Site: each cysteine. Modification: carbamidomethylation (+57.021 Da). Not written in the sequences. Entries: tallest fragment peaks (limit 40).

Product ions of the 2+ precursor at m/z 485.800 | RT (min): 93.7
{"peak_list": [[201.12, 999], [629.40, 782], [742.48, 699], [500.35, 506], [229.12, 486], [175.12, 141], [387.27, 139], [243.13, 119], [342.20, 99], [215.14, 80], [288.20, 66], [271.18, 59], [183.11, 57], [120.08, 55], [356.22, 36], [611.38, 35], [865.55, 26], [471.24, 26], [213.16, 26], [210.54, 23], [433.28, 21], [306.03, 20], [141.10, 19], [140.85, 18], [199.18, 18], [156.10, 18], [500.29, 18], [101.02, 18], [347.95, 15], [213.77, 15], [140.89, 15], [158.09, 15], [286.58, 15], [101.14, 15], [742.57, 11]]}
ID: DLLELVLR 0.99
Molecular formula: C44H79N11O13 | Matched intensity: 92% | Backbone bonds with an ion: 6 of 7 | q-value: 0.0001 | Measured neutral mass: 969.585 Da | Residues whose order the peaks leave open: D1-L2
Peaks accounted for:
ion	m/z
y1-NH3	158.09
y1	175.12
a2	201.12
LV internal	213.16
LE-CO internal	215.14
b2	229.12
LE internal	243.13
y2-NH3	271.18
y2	288.20
b3	342.20
LLE internal	356.22
y3	387.27
b4	471.24
y4	500.35
y5-H2O	611.38
y5	629.40
y6	742.48

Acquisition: The sample comes from Marchantia polymorpha. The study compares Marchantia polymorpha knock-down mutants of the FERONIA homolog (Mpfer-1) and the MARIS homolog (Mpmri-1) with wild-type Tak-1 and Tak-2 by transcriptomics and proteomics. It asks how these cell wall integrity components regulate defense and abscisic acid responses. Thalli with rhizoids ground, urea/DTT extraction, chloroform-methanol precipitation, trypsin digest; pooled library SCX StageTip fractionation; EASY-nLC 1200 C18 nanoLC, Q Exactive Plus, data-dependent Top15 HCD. Sample conditions: run type: fraction series; material: thallus with rhizoids; pooled conditions: Tak-1, Tak-2, Mpfer-1, Mpmri-1; extract: strong cation exchange fractionation; fraction: SCX fraction 7. Enzyme: trypsin. The instrument in this experiment was Q Exactive Plus; ions were fragmented by HCD.